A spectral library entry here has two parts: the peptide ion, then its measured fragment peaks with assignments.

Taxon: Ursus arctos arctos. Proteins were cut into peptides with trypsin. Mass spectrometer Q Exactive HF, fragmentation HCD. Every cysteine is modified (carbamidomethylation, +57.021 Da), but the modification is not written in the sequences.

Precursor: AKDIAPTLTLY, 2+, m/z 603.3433
86.097 1.000 [L/I immonium];
187.144 0.329 [int TL-28];
182.081 0.256 [y1];
136.076 0.243 [Y immonium];
129.102 0.192;
84.081 0.169 [K-17 immonium];
395.229 0.156;
215.139 0.146 [int TL];
547.266 0.141;
165.055 0.140;
175.119 0.139;
893.511 0.139 [b9-18];
499.288 0.127 [b5];
295.165 0.121 [y2];
697.388 0.105 [b7];
796.952 0.104;
428.251 0.098 [b4];
120.081 0.095;
101.071 0.087;
911.522 0.081 [b9];
740.410 0.079;
810.474 0.074 [b8];
200.139 0.069 [b2];
315.167 0.067 [b3];
413.240 0.066 [int PTLT];
294.181 0.063 [int PTL-18];
199.108 0.060 [int PT];
679.379 0.060 [b7-18];
456.246 0.057;
84.045 0.057;
450.212 0.056;
625.873 0.055;
197.128 0.050 [int TL-18];
143.118 0.050;
466.267 0.049;
181.097 0.049 [int PT-18];
201.124 0.049 [int DI-28];
386.203 0.045;
228.134 0.044;
796.457 0.044;
171.149 0.042;
199.180 0.040;
274.137 0.040;
171.113 0.040 [int PT-28];
906.494 0.040;
620.335 0.039;
312.192 0.039 [int PTL];
625.373 0.039;
471.293 0.039 [a5];
133.043 0.038;
739.909 0.037;
731.405 0.036;
767.440 0.035;
626.364 0.034;
385.205 0.034;
102.055 0.033;
343.162 0.033;
375.234 0.032;
229.117 0.031 [int DI];
110.071 0.031;
300.153 0.031 [int DIA];
683.390 0.030;
298.175 0.030;
383.231 0.030 [int IAPT]
Match probability: 0.99